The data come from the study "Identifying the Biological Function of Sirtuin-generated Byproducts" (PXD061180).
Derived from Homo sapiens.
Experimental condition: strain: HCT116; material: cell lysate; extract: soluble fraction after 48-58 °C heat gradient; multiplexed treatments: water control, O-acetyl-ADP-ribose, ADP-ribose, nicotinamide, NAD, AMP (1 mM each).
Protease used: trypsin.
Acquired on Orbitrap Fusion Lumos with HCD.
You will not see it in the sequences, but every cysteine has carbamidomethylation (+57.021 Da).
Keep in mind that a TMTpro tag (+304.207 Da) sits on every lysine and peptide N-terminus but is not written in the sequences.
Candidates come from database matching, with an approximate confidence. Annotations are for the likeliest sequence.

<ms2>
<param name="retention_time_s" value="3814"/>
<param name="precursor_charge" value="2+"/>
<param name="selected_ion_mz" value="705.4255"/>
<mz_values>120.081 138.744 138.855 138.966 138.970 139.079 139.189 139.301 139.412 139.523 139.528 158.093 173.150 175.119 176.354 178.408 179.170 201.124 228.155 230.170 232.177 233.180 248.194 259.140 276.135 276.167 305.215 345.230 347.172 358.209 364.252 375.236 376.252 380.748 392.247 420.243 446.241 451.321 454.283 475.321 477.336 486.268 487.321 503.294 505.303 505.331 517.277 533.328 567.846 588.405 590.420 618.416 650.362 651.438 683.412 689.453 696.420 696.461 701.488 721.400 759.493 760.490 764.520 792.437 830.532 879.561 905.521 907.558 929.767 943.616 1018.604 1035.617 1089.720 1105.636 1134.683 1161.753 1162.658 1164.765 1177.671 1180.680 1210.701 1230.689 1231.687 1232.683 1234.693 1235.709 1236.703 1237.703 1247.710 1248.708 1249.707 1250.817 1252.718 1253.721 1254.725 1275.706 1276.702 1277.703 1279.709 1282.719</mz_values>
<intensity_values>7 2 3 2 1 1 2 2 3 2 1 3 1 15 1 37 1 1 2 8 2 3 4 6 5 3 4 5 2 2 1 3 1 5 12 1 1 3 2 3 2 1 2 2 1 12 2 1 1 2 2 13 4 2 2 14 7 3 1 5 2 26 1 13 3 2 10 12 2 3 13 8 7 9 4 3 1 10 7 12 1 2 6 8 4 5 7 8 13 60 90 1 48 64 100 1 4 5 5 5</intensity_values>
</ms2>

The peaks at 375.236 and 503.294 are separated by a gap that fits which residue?
They sit 128.058 apart, and that matches glutamine (Q) (residue mass 128.059).

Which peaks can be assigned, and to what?
m/z 175.119: y1 +R
m/z 276.167: y2 +T
m/z 375.236: y3 +V
m/z 503.294: y4 +Q
m/z 650.362: y5 +F
m/z 721.400: y6 +A
m/z 792.437: y7 +A
m/z 905.521: y8 +I
m/z 1018.604: y9 +L
m/z 392.247: b1 +S
m/z 505.331: b2 +L
m/z 618.416: b3 +I
m/z 689.453: b4 +A
m/z 760.490: b5 +A
m/z 907.558: b6 +F
m/z 1035.617: b7 +Q
m/z 1134.683: b8 +V
m/z 158.093: y1-NH3
m/z 259.140: y2-NH3
m/z 358.209: y3-NH3
m/z 486.268: y4-NH3
m/z 487.321: b2-H2O
m/z 364.252: a1
m/z 477.336: a2
m/z 590.420: a3
m/z 879.561: a6
m/z 696.420: parent-H2O^2+
m/z 347.172: internal-AFQ
m/z 446.241: internal-AFQV
m/z 120.081: immonium F
m/z 305.215: whole tag

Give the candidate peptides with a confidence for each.
#1 SLIAAFQVTR: almost certain